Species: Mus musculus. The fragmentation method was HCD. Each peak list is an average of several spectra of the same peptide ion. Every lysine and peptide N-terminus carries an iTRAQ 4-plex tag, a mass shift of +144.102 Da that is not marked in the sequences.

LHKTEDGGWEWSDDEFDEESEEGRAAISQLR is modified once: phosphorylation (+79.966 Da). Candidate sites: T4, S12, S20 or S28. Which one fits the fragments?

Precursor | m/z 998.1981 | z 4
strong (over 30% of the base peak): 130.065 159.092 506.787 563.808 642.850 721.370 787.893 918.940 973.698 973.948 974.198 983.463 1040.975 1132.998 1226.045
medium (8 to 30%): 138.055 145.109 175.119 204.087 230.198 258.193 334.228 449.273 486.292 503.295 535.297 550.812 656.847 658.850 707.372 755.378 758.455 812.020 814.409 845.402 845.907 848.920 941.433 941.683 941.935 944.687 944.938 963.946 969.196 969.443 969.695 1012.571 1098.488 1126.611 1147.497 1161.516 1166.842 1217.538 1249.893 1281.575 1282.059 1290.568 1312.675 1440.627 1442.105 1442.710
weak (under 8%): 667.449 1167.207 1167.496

Ion evidence (b6^2 at 506.787, b8^2 at 563.808 and b10^2 at 721.370) fits S12, not T4. For y14^2 at 787.893, y17^2 at 983.463 and y18^2 at 1040.975, S12 gives a match and placement on S20 gives none. The evidence from y14^2 at 787.893, y17^2 at 983.463 and y18^2 at 1040.975 fits S12 and not S28. S12 carries the modification: LHKTEDGGWEWS[+79.9663]DDEFDEESEEGRAAISQLR.

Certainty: high, 99%
Fragment ions:
mz,ion
145.109,cleaved tag
159.092,Imm-W
175.119,y1
230.198,a1
258.193,b1
334.228,b3^2
449.273,b5^2
486.292,y9^2
503.295,y4
506.787,b6^2
535.297,b7^2
550.812,y10^2
563.808,b8^2
656.847,b9^2
658.850,y12^2
667.449,b3
721.370,b10^2
758.455,y7
787.893,y14^2
814.409,b11^2
845.402,y15^2
845.907,y15^2 isotope
848.920,b12-H3PO4^2
918.940,y16^2
963.946,b14-H3PO4^2
973.698,p-H3PO4^4
973.948,p-H3PO4^4 isotope
974.198,p-H3PO4^4 2nd isotope
983.463,y17^2
1012.571,b6
1040.975,y18^2
1098.488,y19^2
1126.611,b8
1132.998,y20-H3PO4^2
1226.045,y21-H3PO4^2
1290.568,y22-H3PO4^2
1440.627,y25-H3PO4^2